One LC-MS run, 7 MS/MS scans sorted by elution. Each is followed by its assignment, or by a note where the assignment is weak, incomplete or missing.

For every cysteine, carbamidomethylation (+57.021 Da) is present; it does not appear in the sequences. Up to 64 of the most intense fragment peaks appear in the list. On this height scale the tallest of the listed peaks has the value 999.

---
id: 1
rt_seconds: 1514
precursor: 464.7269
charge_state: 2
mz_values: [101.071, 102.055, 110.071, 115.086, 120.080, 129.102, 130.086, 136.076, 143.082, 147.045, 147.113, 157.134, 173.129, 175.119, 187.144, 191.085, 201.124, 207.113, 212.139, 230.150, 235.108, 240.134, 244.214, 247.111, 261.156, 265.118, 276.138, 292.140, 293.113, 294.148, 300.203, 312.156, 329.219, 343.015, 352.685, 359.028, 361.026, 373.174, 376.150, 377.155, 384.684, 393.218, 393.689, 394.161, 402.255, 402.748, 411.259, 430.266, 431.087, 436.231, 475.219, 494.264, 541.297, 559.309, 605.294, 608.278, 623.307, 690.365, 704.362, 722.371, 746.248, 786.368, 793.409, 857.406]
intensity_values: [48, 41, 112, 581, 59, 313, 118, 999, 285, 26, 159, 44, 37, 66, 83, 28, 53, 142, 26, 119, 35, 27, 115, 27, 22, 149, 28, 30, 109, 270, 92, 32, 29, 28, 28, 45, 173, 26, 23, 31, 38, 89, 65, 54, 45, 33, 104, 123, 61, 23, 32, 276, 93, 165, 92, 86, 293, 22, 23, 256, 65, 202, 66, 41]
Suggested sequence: AAYETVM(ox)K (prob. 99%)
Chemical formula: C40H65N9O14S
Mass error: +2.2 ppm
Explained intensity: 76%
Cleavages seen: 7 of 7
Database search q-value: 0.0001
Protein's organism: Entamoeba histolytica
Precursor neutral mass: 927.439 Da
Peaks accounted for: 147.113 [y1], 294.148 [y2], 393.218 [y3], 494.264 [y4], 623.307 [y5], 312.156 [y5++], 786.368 [y6], 393.689 [y6++], 857.406 [y7], 143.082 [b2], 129.102 [y1-H2O], 130.086 [y1-NH3], 230.150 [y2-CH4SO], 276.138 [y2-H2O], 329.219 [y3-CH4SO], 430.266 [y4-CH4SO], 559.309 [y5-CH4SO], 605.294 [y5-H2O], 722.371 [y6-CH4SO], 384.684 [y6-H2O++], 793.409 [y7-CH4SO], 115.086 [a2], 173.129 [internal-TV-CO], 201.124 [internal-TV], 207.113 [internal-AY-CO], 235.108 [internal-AY], 247.111 [internal-VM(ox)], 265.118 [internal-YE-CO], 293.113 [internal-YE], 376.150 [internal-YET-H2O], 394.161 [internal-YET], 102.055 [imm E], 136.076 [imm Y]

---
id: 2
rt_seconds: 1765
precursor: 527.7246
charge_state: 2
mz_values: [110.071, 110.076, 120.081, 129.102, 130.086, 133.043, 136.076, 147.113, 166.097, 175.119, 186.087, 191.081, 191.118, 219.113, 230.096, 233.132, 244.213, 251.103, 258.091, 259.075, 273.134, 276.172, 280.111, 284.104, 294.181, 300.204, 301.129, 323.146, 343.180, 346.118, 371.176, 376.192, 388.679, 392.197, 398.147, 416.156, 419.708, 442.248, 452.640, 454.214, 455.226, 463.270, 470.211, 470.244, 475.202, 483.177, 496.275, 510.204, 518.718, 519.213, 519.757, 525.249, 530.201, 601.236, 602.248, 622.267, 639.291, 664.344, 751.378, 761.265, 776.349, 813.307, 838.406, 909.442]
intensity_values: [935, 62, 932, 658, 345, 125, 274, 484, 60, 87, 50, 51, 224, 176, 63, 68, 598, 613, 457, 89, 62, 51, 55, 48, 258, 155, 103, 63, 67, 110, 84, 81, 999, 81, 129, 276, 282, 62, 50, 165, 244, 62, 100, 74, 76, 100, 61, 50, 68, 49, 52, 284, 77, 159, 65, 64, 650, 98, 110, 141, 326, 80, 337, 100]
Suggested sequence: DYHNACFK (prob. 99%)
Chemical formula: C46H63N13O14S
Mass error: +0.8 ppm
Explained intensity: 67%
Cleavages seen: 7 of 7
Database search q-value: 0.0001
Protein's organism: Entamoeba histolytica
Precursor neutral mass: 1053.435 Da
Peaks accounted for: 147.113 [y1], 294.181 [y2], 454.214 [y3], 525.249 [y4], 639.291 [y5], 776.349 [y6], 388.679 [y6++], 470.211 [y7++], 416.156 [b3], 530.201 [b4], 601.236 [b5], 761.265 [b6], 129.102 [y1-H2O], 130.086 [y1-NH3], 276.172 [y2-H2O], 622.267 [y5-NH3], 398.147 [b3-H2O], 251.103 [a2], 518.718 [prec-H2O++], 519.213 [prec-NH3++], 186.087 [internal-NA], 273.134 [internal-YH-CO], 301.129 [internal-YH], 323.146 [internal-HNA], 346.118 [internal-NAC], 483.177 [internal-HNAC], 110.071 [imm H], 120.081 [imm F], 133.043 [imm C(cam)], 136.076 [imm Y]

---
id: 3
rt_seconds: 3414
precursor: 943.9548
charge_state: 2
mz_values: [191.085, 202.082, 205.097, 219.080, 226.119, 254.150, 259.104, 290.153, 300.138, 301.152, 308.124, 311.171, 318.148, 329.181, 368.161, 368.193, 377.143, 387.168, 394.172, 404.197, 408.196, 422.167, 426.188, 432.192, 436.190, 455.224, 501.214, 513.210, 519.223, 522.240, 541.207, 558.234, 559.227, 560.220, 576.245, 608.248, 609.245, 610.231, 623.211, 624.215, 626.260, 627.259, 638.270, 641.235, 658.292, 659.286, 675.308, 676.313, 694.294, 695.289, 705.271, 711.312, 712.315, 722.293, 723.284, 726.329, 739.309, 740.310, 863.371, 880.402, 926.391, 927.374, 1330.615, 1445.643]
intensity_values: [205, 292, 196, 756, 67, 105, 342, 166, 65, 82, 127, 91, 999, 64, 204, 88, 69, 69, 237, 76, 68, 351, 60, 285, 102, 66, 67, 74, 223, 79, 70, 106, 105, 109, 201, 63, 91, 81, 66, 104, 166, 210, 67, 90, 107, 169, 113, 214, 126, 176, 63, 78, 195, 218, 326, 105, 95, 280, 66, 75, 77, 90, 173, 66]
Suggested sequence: IGGTIDPTIQESDYYSK (prob. 90%)
Chemical formula: C83H127N19O31
Mass error: +0.3 ppm
Explained intensity: 6%
Cleavages seen: 4 of 16
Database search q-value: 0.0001
Protein's organism: Entamoeba histolytica
Precursor neutral mass: 1885.895 Da
Peaks accounted for: 675.308 [y5], 1330.615 [y11], 1445.643 [y12], 329.181 [b4], 501.214 [y8-H2O++], 311.171 [b4-H2O]

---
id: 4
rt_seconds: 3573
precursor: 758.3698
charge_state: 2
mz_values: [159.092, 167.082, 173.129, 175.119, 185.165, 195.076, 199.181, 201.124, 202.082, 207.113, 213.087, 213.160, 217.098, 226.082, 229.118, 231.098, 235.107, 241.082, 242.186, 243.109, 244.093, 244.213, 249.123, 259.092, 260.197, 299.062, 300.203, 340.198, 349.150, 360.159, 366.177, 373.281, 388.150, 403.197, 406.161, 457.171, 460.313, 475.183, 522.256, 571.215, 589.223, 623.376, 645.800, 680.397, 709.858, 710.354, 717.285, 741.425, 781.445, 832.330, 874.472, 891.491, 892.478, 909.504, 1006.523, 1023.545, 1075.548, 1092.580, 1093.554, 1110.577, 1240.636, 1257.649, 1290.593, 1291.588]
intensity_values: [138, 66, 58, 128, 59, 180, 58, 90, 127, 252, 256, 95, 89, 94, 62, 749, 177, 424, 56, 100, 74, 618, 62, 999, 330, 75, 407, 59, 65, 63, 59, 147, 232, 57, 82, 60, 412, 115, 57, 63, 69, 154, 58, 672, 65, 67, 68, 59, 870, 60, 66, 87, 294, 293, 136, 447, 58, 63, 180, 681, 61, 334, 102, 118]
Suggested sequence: EEFSNQTGYSLLK (prob. 99%)
Chemical formula: C67H102N16O24
Mass error: -0.2 ppm
Explained intensity: 71%
Cleavages seen: 10 of 12
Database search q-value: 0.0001
Protein's organism: Entamoeba histolytica
Precursor neutral mass: 1514.725 Da
Peaks accounted for: 260.197 [y2], 373.281 [y3], 460.313 [y4], 623.376 [y5], 680.397 [y6], 781.445 [y7], 909.504 [y8], 1023.545 [y9], 1110.577 [y10], 1257.649 [y11], 259.092 [b2], 406.161 [b3], 242.186 [y2-H2O], 891.491 [y8-H2O], 892.478 [y8-NH3], 1006.523 [y9-NH3], 1093.554 [y10-NH3], 241.082 [b2-H2O], 388.150 [b3-H2O], 475.183 [b4-H2O], 589.223 [b5-H2O], 717.285 [b6-H2O], 231.098 [a2], 173.129 [internal-SL-CO], 201.124 [internal-SL], 202.082 [internal-SN], 207.113 [internal-FS-CO], 217.098 [internal-FS-H2O], 235.107 [internal-FS], 243.109 [internal-NQ], 349.150 [internal-FSN]

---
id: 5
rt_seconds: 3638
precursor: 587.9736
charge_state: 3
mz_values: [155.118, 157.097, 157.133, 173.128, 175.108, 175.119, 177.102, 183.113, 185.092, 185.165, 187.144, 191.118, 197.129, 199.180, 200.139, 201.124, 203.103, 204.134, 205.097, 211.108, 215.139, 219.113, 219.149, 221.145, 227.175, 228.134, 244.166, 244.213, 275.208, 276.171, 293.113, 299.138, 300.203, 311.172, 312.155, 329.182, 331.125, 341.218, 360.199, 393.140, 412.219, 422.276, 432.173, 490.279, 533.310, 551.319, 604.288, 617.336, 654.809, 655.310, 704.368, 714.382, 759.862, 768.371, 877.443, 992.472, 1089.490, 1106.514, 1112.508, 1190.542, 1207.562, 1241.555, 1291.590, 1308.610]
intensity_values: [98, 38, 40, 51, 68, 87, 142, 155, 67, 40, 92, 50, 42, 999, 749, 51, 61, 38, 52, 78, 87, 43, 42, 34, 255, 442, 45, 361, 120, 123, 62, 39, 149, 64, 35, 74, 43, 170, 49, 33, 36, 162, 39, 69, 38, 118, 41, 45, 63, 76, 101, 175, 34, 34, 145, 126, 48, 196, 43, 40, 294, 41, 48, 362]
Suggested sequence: IINLTTNDYYEFKK (prob. 99%)
Chemical formula: C82H124N18O25
Mass error: +0.3 ppm
Explained intensity: 73%
Cleavages seen: 11 of 13
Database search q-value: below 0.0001
Protein's organism: Entamoeba histolytica
Precursor neutral mass: 1760.899 Da
Peaks accounted for: 275.208 [y2], 422.276 [y3], 551.319 [y4], 714.382 [y5], 877.443 [y6], 992.472 [y7], 1106.514 [y8], 1207.562 [y9], 604.288 [y9++], 1308.610 [y10], 654.809 [y10++], 768.371 [y12++], 227.175 [b2], 341.218 [b3], 533.310 [y4-H2O], 1089.490 [y8-NH3], 1190.542 [y9-NH3], 1291.590 [y10-NH3], 759.862 [y12-NH3++], 199.180 [a2], 175.108 [internal-TT-CO], 185.092 [internal-TT-H2O], 187.144 [internal-LT-CO], 197.129 [internal-LT-H2O], 200.139 [internal-IN-CO], 203.103 [internal-TT], 215.139 [internal-LT], 228.134 [internal-IN], 276.171 [internal-FK], 293.113 [internal-YE], 311.172 [internal-NLT-H2O], 329.182 [internal-NLT], 331.125 [internal-TND], 393.140 [internal-NDY], 432.173 [internal-TTND], 655.310 [y10++ isotope]

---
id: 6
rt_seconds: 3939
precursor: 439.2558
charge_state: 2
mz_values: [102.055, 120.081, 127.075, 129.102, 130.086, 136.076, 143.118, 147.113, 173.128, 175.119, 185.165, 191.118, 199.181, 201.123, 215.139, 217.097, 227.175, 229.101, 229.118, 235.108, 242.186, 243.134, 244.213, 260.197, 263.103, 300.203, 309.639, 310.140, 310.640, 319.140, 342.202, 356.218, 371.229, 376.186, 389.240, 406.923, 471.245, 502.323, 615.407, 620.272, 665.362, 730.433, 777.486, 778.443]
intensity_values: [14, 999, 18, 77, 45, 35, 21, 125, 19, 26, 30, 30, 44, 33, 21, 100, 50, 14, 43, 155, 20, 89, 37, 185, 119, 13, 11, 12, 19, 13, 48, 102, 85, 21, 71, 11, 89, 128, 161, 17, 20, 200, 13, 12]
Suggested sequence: FDIIEIK (prob. 80%); else FDLLEIK (prob. 15%)
I/L variants: identical fragment masses.
Precursor neutral mass: 876.497 Da
Peaks accounted for for the leading candidate: 147.113 [y1], 260.197 [y2], 389.240 [y3], 502.323 [y4], 615.407 [y5], 730.433 [y6], 263.103 [b2], 376.186 [b3], 129.102 [y1-H2O], 130.086 [y1-NH3], 242.186 [y2-H2O], 371.229 [y3-H2O], 235.108 [a2], 199.181 [internal-II-CO], 201.123 [internal-DI-CO], 215.139 [internal-IE-CO], 227.175 [internal-II], 229.118 [internal-DI], 243.134 [internal-IE], 342.202 [internal-DII], 356.218 [internal-IIE], 471.245 [internal-DIIE], 102.055 [imm E], 120.081 [imm F]

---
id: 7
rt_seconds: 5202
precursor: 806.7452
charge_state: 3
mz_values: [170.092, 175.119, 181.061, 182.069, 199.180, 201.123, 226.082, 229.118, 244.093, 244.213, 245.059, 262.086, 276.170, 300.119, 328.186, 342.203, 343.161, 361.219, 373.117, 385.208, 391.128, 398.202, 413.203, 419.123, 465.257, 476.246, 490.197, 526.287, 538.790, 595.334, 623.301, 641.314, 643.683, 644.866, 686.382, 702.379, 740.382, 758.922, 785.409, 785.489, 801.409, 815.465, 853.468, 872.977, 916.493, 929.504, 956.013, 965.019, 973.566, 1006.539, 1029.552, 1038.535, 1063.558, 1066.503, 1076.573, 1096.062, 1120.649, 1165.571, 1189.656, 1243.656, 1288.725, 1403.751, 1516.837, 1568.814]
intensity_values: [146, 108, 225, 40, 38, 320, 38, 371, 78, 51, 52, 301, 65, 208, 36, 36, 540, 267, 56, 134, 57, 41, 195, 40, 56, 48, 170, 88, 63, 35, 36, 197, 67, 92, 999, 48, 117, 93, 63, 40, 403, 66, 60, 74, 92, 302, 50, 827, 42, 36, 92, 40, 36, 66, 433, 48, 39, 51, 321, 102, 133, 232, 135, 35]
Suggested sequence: VENM(ox)PSDIIDVLFKDPIDSVR (prob. 99%)
Chemical formula: C106H172N26O36S
Mass error: -0.4 ppm
Explained intensity: 84%
Cleavages seen: 17 of 20
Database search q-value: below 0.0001
Protein's organism: Entamoeba histolytica
Precursor neutral mass: 2417.214 Da
Peaks accounted for: 175.119 [y1], 361.219 [y3], 476.246 [y4], 686.382 [y6], 801.409 [y7], 929.504 [y8], 465.257 [y8++], 1076.573 [y9], 538.790 [y9++], 1189.656 [y10], 595.334 [y10++], 1288.725 [y11], 644.866 [y11++], 1403.751 [y12], 702.379 [y12++], 1516.837 [y13], 758.922 [y13++], 815.465 [y14++], 872.977 [y15++], 916.493 [y16++], 965.019 [y17++], 1038.535 [y18++], 229.118 [b2], 343.161 [b3], 490.197 [b4], 956.013 [y17-H2O++], 1006.539 [y18-CH4SO++], 1066.503 [b10-CH4SO], 1165.571 [b11-CH4SO], 201.123 [a2], 785.409 [prec-CH4SO+++], 226.082 [internal-EN-H2O], 244.093 [internal-EN], 262.086 [internal-NM(ox)], 276.170 [internal-FK], 300.119 [internal-PSD], 328.186 [internal-IDV], 342.203 [internal-DII], 373.117 [internal-ENM(ox)-H2O], 391.128 [internal-ENM(ox)], 413.203 [internal-PSDI], 526.287 [internal-PSDII], 641.314 [internal-PSDIID]

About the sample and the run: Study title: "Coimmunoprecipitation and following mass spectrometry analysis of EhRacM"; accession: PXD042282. Source species: Entamoeba histolytica HM-1:IMSS. Conditions of this sample: strain: HM-1:IMSS; material: trophozoites; genotype: empty vector (pEhEx-HA mock); treatment: DSP crosslinking; medium: BIS medium; extract: anti-HA co-immunoprecipitation eluate. Proteins were digested with trypsin. The spectra were recorded on Orbitrap Fusion Lumos.